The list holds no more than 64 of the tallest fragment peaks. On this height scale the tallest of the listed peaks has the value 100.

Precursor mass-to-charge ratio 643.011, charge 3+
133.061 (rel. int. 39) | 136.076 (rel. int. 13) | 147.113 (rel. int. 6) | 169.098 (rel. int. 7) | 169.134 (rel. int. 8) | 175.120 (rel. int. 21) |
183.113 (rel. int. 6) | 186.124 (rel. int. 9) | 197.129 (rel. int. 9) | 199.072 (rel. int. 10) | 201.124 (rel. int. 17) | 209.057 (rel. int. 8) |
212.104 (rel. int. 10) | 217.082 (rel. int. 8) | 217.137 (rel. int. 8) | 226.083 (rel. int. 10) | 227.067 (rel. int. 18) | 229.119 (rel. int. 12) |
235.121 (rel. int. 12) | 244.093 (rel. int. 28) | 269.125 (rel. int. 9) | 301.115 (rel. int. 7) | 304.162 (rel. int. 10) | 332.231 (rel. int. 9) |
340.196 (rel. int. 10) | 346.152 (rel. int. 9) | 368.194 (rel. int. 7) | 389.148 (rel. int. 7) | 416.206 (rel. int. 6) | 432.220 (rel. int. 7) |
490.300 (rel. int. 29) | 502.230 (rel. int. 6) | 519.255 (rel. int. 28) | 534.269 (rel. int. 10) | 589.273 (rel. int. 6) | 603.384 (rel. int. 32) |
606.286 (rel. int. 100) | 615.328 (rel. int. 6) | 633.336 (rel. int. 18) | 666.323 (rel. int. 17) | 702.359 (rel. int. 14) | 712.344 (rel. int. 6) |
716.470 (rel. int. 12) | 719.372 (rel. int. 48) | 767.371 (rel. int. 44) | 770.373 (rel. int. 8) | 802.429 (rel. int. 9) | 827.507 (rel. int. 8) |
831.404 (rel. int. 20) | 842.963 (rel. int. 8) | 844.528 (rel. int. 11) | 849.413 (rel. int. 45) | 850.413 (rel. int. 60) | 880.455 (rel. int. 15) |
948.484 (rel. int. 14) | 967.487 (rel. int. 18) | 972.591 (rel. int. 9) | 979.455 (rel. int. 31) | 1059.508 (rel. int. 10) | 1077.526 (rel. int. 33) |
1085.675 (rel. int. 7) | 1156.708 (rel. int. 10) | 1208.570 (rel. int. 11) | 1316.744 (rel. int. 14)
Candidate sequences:
* DQGPNVC(+57.02)ALQQILGTK(+57.02)K | 0.85
* DQGPNVC(+57.02)ALQQILGTKK(+57.02) | 0.05
Modifications: carbamidomethylation on C7 and carbamidomethylation on K16 | Formula: C81H139N25O27S | Calculated monoisotopic mass: 1925.9993 Da | Intensity explained: 20% | Protein: Periostin (Postn, Q62009) | Residues: 40-56 | Species: Mus musculus | Measured neutral mass: 1926.011 Da | Order taken from the database: D1-Q2, P4-V6, G14-T15
Ion assignments, assuming the first: y1 147.113, y2 332.231, y4 490.300, y5 603.384, y6 716.470, y7 844.528, y8 972.591, y9 1085.675, y10 1156.708, y11 1316.744, b2 244.093, b3 301.115, y7-17 827.507, b2-18 226.083, b2-17 227.067

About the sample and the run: This one is from Mus musculus. Protease: trypsin. Instrument: Q Exactive; fragmentation: HCD.